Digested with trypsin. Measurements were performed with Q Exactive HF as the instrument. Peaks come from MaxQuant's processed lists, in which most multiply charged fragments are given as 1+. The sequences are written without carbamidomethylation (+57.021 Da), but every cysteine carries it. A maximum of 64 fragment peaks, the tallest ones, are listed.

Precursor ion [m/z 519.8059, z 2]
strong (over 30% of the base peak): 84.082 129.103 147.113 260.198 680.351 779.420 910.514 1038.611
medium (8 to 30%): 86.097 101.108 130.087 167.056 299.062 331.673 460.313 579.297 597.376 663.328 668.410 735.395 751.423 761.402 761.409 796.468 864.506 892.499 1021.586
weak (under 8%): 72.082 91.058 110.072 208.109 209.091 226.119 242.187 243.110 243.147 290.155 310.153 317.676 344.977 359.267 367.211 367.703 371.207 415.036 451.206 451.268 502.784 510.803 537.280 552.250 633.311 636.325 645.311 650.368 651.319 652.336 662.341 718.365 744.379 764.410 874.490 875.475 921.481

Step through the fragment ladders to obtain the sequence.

A neutral mass of 1037.597 Da follows from the precursor at m/z 519.8059 with charge 2+.

y ions: C-terminus first, starting mass water plus a proton (19.018):
y1 147.113: +128.095 = K
y2 260.198: +113.085 = L/I
y3 359.267: +99.069 = V
y4 460.313: +101.046 = T
y5 597.376: +137.063 = H
y6 668.410: +71.034 = A
y7 796.468: +128.058 = Q
y8 910.514: +114.046 = N
Subtracting the last y ion from MH+: 128.09 = K

b-ion ladder, read starting at the N-terminus, from a single proton (1.007):
b2 243.147: +242.140 = a gap that could be E + L/I, or K + N
b3 371.207: +128.060 = Q
b5 579.297: +208.090 = a gap that could be A + H
b6 680.351: +101.054 = T
b7 779.420: +99.069 = V
b8 892.499: +113.079 = L/I
Subtracting water and the last b ion from MH+: 128.09 = K

The match is KNQAHTVIK (calculated mass 1037.598 Da). The masses do not tell L from I, so that choice is not read from the ladders.

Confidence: 99%
Peaks accounted for: y1 at 147.113 | y2 at 260.198 | y3 at 359.267 | y4 at 460.313 | y5 at 597.376 | y6 at 668.410 | y7 at 796.468 | y8 at 910.514 | b2 at 243.147 | b3 at 371.207 | b5 at 579.297 | b5^2 at 290.155 | b6 at 680.351 | b7 at 779.420 | b8 at 892.499 | y1-18 at 129.103 | y1-17 at 130.087 | y2-18 at 242.187 | b2-17 at 226.119 | b6-18 at 662.341 | b6-17 at 663.328 | b6-18^2 at 331.673 | b7-18 at 761.402 | b8-18 at 874.490 | b8-17 at 875.475 | a1 at 101.108 | a7 at 751.423 | a8 at 864.506 | precursor-18^2 at 510.803 | precursor at 1038.611 | int(NQ) at 243.110 | int(AHT) at 310.153 | int(NQAH) at 451.206 | int(HTVI) at 451.268 | imm V at 72.082 | imm K-17 at 84.082 | imm L/I at 86.097 | imm H at 110.072